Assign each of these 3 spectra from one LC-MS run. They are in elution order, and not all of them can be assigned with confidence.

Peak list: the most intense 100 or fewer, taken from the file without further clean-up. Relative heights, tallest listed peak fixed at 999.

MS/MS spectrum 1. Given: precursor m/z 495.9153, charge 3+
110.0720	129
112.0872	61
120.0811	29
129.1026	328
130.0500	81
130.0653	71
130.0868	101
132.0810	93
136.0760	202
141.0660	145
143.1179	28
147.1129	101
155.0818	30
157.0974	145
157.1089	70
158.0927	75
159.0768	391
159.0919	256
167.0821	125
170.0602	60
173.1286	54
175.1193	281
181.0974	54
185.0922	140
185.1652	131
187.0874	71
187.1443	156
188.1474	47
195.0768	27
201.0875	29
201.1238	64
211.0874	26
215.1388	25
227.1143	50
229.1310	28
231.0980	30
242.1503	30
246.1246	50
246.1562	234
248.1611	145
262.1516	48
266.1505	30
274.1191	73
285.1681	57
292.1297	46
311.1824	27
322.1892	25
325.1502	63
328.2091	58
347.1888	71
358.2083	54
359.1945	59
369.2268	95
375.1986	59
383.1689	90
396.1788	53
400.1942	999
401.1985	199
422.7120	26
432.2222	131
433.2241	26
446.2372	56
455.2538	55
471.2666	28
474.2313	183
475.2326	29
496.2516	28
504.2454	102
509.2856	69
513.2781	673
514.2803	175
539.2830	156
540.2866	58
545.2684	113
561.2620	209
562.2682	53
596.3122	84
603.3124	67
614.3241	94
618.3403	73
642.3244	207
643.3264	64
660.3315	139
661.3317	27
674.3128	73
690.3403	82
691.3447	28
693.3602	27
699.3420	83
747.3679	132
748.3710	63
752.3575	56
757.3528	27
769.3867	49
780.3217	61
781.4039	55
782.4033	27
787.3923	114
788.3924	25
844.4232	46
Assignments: [(175.1193, "y1 +R"), (246.1562, "y2 +A"), (432.2222, "y3 +E[Carbamidomethyl]"), (561.2620, "y4 +E"), (660.3315, "y5 +V"), (747.3679, "y6 +S"), (844.4232, "y7 +P"), (422.7120, "y7^2+"), (401.1985, "y10^3+ +DLE"), (285.1681, "b2 +RQ"), (400.1942, "b3 +D"), (513.2781, "b4 +L"), (642.3244, "b5 +E"), (157.1089, "y1-H2O"), (158.0927, "y1-NH3"), (229.1310, "y2-NH3"), (383.1689, "b3-NH3"), (614.3241, "a5"), (112.0872, "Imm-R-NH3"), (433.2241, "y3 isotope"), (514.2803, "b4 isotope"), (562.2682, "y4 isotope"), (643.3264, "b5 isotope"), (661.3317, "y5 isotope"), (748.3710, "y6 isotope")]
Hits:
1. RQDLEPSVEE[Carbamidomethyl]AR (low)
2. RQDLEPSVE[Carbamidomethyl]EAR (very low)
Positional isomers that this scan does not fully resolve.

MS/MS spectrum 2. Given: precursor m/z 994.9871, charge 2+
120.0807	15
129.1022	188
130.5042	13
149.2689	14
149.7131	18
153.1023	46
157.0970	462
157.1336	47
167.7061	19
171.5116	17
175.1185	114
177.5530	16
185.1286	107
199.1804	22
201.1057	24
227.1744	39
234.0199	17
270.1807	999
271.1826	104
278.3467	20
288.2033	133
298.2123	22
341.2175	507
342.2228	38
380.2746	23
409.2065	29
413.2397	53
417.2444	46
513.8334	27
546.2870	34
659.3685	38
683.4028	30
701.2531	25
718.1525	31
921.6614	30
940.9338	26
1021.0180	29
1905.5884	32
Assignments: [(175.1185, "y1 +R"), (288.2033, "y2 +I"), (417.2444, "y3 +E"), (546.2870, "y4 +E"), (659.3685, "y5 +I"), (157.0970, "b1 +[Carbamyl]-L"), (270.1807, "b2 +L"), (341.2175, "b3 +A"), (129.1022, "a1"), (157.1336, "internal LA-CO"), (185.1286, "internal LA"), (298.2123, "internal LAL"), (413.2397, "internal LALD"), (271.1826, "b2 isotope"), (342.2228, "b3 isotope")]
Hits:
1. [Carbamyl]-LLALDPM[Oxidation]MEQEIEEIR (low)
2. [Carbamyl]-LLALDPMM[Oxidation]EQEIEEIR (low)
Positional isomers that this scan does not fully resolve.

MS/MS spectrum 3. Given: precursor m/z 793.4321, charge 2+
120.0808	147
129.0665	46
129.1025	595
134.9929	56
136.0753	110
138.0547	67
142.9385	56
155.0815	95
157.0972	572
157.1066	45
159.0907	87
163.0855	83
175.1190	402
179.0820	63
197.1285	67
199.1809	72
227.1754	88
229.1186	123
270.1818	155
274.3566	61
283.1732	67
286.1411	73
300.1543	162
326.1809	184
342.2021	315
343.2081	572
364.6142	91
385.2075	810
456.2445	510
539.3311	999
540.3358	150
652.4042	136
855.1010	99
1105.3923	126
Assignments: [(175.1190, "y1 +R"), (343.2081, "y3 +PA"), (539.3311, "y5 +PV"), (157.0972, "b1 +[Carbamyl]-L"), (270.1818, "b2 +L"), (385.2075, "b3 +D"), (456.2445, "b4 +A"), (157.1066, "y1-H2O"), (326.1809, "y3-NH3"), (129.1025, "a1"), (197.1285, "internal PV"), (229.1186, "internal LD"), (286.1411, "internal DAV"), (300.1543, "internal LDA"), (136.0753, "Imm-Y"), (540.3358, "y5 isotope")]
Hits:
1. [Carbamyl]-LLDAVDTYIPVPAR (fairly high)

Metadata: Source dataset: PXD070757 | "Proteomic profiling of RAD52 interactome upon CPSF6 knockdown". Species sampled: Homo sapiens. The study maps proteins that co-purify with FLAG-tagged RAD52 in HEK293T cells and asks how the interactome changes when CPSF6 is depleted by shRNA. RAD52-FLAG pulldowns from CPSF6-knockdown and control-shRNA cells are compared, with an empty-vector FLAG pulldown as background control. Conditions of this sample: strain: HEK293T; material: cells; genotype: control shRNA; treatment: RAD52-FLAG bait; extract: anti-FLAG immunoprecipitation. Proteins were proteolysed with trypsin. Which instrument and fragmentation? Q Exactive and HCD.